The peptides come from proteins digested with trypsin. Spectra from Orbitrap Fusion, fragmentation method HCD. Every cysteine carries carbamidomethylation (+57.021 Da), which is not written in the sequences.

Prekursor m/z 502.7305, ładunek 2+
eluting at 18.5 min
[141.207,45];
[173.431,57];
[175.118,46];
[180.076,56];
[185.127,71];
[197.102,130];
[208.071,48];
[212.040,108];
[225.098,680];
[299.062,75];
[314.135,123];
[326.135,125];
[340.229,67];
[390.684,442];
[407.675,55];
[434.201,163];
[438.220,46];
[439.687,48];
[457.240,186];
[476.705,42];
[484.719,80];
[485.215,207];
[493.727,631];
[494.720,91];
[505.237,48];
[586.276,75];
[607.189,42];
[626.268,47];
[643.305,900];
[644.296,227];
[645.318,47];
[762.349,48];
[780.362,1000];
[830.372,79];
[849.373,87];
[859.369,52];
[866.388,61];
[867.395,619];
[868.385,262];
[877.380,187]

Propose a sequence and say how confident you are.
HSHGETGNR[Label:13C(6)15N(4)] (prob. 0.99)

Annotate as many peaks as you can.
185.127 y1, 197.102 a2, 225.098 b2, 390.684 y7(2+), 434.201 y8(2+), 457.240 y4, 493.727 prec-H2O(2+), 586.276 y5, 643.305 y6, 762.349 y7-H2O, 780.362 y7, 867.395 y8